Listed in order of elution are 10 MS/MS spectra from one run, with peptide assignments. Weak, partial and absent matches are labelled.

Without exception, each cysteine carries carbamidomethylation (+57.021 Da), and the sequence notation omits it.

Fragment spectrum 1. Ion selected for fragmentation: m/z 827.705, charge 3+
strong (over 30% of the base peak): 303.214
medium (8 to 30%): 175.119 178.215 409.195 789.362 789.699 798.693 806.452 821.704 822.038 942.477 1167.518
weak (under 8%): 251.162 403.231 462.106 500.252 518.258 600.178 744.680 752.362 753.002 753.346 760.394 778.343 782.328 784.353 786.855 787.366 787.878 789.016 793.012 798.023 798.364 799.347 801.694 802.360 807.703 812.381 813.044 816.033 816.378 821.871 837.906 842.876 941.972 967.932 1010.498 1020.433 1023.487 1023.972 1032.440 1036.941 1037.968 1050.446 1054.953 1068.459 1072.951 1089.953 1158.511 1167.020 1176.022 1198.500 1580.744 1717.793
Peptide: DHRHPHEPHEHGRPPPPDKR plus an iron(III) ion in place of three protons (+52.911 Da), site not determined
Reliability: toss-up
Runners-up: none close
Ion assignments: 175.119 is y1 +R; 303.214 is y2 +K; 806.452 is y7; 760.394 is y13^2; 941.972 is y16^2 +PHE; 1010.498 is y17^2 +H; 462.106 is b3 +D[Cation:Fe]HR; 1032.440 is b17^2; 1089.953 is b18^2 +D; 821.704 is prec-18^3; 822.038 is prec-17^3; 942.477 is y16^2+i

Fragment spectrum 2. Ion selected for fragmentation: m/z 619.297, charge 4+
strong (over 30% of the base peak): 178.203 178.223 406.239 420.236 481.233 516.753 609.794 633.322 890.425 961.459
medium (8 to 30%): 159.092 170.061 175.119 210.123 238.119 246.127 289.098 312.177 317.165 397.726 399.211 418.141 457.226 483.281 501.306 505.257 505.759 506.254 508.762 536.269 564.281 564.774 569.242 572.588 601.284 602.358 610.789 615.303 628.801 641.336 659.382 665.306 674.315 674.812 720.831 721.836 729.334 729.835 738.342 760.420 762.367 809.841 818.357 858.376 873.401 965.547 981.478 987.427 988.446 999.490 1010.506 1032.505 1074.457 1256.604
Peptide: KATTVTGT[Dehydrated]PCQEWAAQEPHSHR
Reliability: toss-up
Runners-up: KATTVT[Dehydrated]GTPCQEWAAQEPHSHR (long shot); KATTVTGTPCQE[Dehydrated]WAAQEPHSHR (long shot)
Too few site-determining ions to place the modification firmly.
Ion assignments (top candidate): 175.119 is y1 +R; 312.177 is y2 +H; 399.211 is y3 +S; 536.269 is y4 +H; 633.322 is y5 +P; 317.165 is y5^2; 762.367 is y6 +E; 890.425 is y7 +Q; 961.459 is y8 +A; 481.233 is y8^2; 1032.505 is y9 +A; 516.753 is y9^2; 609.794 is y10^2 +W; 674.315 is y11^2 +E; 738.342 is y12^2 +Q; 818.357 is y13^2 +C; 987.427 is y17^2; 501.306 is b5; 602.358 is b6 +T; 659.382 is b7 +G; 420.236 is b9^2 +T[Dehydrated]P; 999.490 is b10 +C; 564.281 is b11^2 +Q; 1256.604 is b12 +E; 628.801 is b12^2; 721.836 is b13^2 +W; 615.303 is y5-18; 873.401 is y7-17; 601.284 is y10-17^2; 665.306 is y11-18^2; 729.334 is y12-18^2; 729.835 is y12-17^2; 809.841 is y13-17^2; 858.376 is y14-17^2; 981.478 is b10-18; 238.119 is internal GT[Dehydrated]P; 289.098 is internal CQ; 418.141 is internal CQE; 159.092 is Imm-W; 674.812 is y11^2+i

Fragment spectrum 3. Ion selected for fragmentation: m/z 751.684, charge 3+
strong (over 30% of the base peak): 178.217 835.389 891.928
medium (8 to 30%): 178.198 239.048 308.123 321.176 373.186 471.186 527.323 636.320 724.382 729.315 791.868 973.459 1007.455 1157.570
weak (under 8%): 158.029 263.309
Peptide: SGYYLSSNSHPLRTTCQD[Dehydrated]GK
Reliability: long shot
Runners-up: SGYYLSSNSHPLRT[Dehydrated]TCQDGK (long shot); SGYYLSSNSHPLRTT[Dehydrated]CQDGK (long shot)
Too few site-determining ions to place the modification firmly.
Ion assignments (top candidate): 1157.570 is y10; 791.868 is y14^2; 835.389 is y15^2 +S; 891.928 is y16^2 +L; 973.459 is y17^2 +Y; 308.123 is b3 +SGY; 471.186 is b4 +Y

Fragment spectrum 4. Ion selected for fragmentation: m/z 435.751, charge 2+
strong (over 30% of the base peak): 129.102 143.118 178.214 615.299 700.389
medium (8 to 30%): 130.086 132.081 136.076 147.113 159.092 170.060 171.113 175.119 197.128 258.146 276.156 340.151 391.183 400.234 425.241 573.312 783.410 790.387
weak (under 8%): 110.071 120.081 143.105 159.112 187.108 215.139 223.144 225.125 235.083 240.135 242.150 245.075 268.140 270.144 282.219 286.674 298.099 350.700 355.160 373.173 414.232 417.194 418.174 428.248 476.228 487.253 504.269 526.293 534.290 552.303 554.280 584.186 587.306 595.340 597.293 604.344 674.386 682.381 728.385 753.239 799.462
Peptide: AVLT[Dehydrated]IDEK
Reliability: very likely
Runners-up: none close
Molecular formula: C39H67N9O13
Monoisotopic mass: 869.4858 Da
Residues whose order the peaks leave open: none
Ion assignments: 147.113 is y1 +K; 276.156 is y2 +E; 391.183 is y3 +D; 504.269 is y4 +I; 587.306 is y5 +T[Dehydrated]; 700.389 is y6 +L; 350.700 is y6^2; 799.462 is y7 +V; 400.234 is y7^2; 171.113 is b2 +AV; 595.340 is b6; 129.102 is y1-18; 130.086 is y1-17; 258.146 is y2-18; 373.173 is y3-18; 682.381 is y6-18; 143.118 is a2; 197.128 is internal LT[Dehydrated]; 425.241 is internal LT[Dehydrated]ID

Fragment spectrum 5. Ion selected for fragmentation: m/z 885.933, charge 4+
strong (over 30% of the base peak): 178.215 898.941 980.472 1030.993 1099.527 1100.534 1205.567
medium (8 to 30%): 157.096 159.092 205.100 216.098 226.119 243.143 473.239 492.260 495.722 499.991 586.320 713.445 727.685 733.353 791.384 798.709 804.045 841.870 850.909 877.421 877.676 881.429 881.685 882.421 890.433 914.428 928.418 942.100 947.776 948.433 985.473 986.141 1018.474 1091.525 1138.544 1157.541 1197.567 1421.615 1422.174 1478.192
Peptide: KNTEILTGSWPDHTYPEGTEAIYKCRPGYR with an M+1 precursor
Reliability: very likely
Runners-up: none close
Molecular formula: C157H235N43O49S
Monoisotopic mass: 3538.6940 Da
Residues whose order the peaks leave open: K1-N2, T3-E4, T7-W10, P11-D12, P16-E17, G18-R26, P27-R30
Ion assignments: 492.260 is y4; 898.941 is y15^2; 980.472 is y16^2 +Y; 1030.993 is y17^2 +T; 733.353 is y18^3 +H; 1205.567 is y20^2 +PD; 804.045 is y20^3; 947.776 is y24^3; 243.143 is b2 +KN; 473.239 is b4 +TE; 586.320 is b5 +I; 985.473 is b17^2; 890.433 is y15-17^2; 226.119 is b2-17; 881.429 is prec-17^4; 216.098 is internal NT; 159.092 is Imm-W; 881.685 is prec-17^4+i

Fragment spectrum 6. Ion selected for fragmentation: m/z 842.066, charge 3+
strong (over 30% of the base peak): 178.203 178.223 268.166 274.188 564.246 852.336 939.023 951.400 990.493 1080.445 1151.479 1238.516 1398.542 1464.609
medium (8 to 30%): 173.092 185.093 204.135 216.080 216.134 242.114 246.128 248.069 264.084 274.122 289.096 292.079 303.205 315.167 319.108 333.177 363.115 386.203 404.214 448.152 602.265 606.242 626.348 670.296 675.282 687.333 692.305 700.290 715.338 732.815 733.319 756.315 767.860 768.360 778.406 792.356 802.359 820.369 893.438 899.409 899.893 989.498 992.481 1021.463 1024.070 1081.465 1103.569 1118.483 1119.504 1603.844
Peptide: CMADKTLPECSKLPN[Deamidated]NFLQEK
Reliability: very likely
Runners-up: none close
Molecular formula: C107H174N28O36S3
Monoisotopic mass: 2523.1808 Da
Residues whose order the peaks leave open: C1-M2, D4-K5, T6-L7, P8-K12, N16-L18, Q19-K21
Ion assignments: 404.214 is y3 +QEK; 778.406 is y6 +NFL; 893.438 is y7 +N[Deamidated]; 990.493 is y8 +P; 1103.569 is y9 +L; 292.079 is b2 +CM; 363.115 is b3 +A; 606.242 is b5 +DK; 820.369 is b7 +TL; 767.860 is b13^2; 386.203 is y3-18; 802.359 is b7-18; 899.409 is b8-18; 264.084 is a2; 768.360 is b13^2+i

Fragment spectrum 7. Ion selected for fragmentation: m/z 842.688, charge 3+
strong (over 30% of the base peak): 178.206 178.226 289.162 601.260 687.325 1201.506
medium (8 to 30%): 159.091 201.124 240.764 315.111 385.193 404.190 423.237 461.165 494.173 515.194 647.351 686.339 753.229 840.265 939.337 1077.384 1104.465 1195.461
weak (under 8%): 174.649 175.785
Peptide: DPCGCYSVSSVLPGCAEPWN[Deamidated]NR
Reliability: very likely
Runners-up: none close
Molecular formula: C105H156N30O37S3
Monoisotopic mass: 2525.0410 Da
Residues whose order the peaks leave open: D1-Y6, S9-L12, G14-E17, P18-W19, N21-R22
Ion assignments: 289.162 is y2 +NR; 404.190 is y3 +N[Deamidated]; 687.325 is y5 +PW; 1104.465 is y9; 1201.506 is y10 +P; 601.260 is y10^2; 753.229 is b6; 840.265 is b7 +S; 939.337 is b8 +V; 315.111 is internal PCG; 515.194 is internal PGCAE; 159.091 is Imm-W

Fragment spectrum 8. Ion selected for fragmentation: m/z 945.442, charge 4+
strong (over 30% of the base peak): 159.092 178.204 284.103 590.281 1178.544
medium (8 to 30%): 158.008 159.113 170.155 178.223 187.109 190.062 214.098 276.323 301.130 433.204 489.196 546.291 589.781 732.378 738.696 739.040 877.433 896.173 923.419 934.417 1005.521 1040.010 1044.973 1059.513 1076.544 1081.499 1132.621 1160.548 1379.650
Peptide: WNPYKQGFGNIATNTDGKNYCGLPGEYWLGNDK with an M+1 precursor
Reliability: toss-up
Runners-up: none close
Ion assignments: 433.204 is y4; 546.291 is y5 +L; 732.378 is y6 +W; 1081.499 is y9 +GEY; 1178.544 is y10 +P; 589.781 is y10^2; 301.130 is b2 +WN; 877.433 is y7-18; 1160.548 is y10-18; 284.103 is b2-17; 159.092 is Imm-W; 590.281 is y10^2+i

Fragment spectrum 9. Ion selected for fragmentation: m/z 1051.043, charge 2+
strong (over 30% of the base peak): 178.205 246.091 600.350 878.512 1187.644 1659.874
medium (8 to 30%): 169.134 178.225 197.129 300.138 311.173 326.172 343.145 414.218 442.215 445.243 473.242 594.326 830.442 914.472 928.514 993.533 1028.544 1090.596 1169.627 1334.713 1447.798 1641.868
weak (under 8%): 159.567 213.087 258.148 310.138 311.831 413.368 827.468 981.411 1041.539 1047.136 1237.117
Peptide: MNPVPDLFPPN[Deamidated]FKSQLQK
Reliability: very likely
Runners-up: none close
Molecular formula: C97H149N23O27S
Monoisotopic mass: 2100.0714 Da
Residues whose order the peaks leave open: M1-N2, P5-D6, F12-K18
Ion assignments: 878.512 is y7; 993.533 is y8 +N[Deamidated]; 1090.596 is y9 +P; 1187.644 is y10 +P; 594.326 is y10^2; 1334.713 is y11 +F; 1447.798 is y12 +L; 1659.874 is y14 +PD; 830.442 is y14^2; 246.091 is b2 +MN; 343.145 is b3 +P; 442.215 is b4 +V; 258.148 is y2-17; 1169.627 is y10-18; 1641.868 is y14-18; 414.218 is a4; 169.134 is internal PV-28; 197.129 is internal PV; 213.087 is internal PD; 310.138 is internal PPN[Deamidated]; 311.173 is internal NPV; 326.172 is internal PDL; 473.242 is internal PDLF

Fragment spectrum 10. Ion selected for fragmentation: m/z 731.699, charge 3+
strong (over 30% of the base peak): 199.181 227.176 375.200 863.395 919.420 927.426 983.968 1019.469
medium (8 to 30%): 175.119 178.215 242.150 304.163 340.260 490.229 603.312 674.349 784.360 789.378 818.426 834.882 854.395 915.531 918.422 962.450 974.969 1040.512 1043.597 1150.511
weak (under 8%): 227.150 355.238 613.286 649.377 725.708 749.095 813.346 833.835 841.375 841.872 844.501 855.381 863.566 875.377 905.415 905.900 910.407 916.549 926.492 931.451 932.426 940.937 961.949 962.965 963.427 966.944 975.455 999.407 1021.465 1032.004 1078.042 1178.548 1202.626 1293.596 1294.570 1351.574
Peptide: not identified

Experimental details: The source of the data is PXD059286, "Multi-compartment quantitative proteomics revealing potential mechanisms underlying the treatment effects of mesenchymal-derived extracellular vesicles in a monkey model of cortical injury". The sample comes from Macaca mulatta. Experimental condition: material: depleted plasma; health: cortical injury of primary motor cortex; time: 14 days after injury (before second infusion). The proteins underwent trypsin digestion. How were the spectra acquired? On Orbitrap Fusion Lumos, using HCD.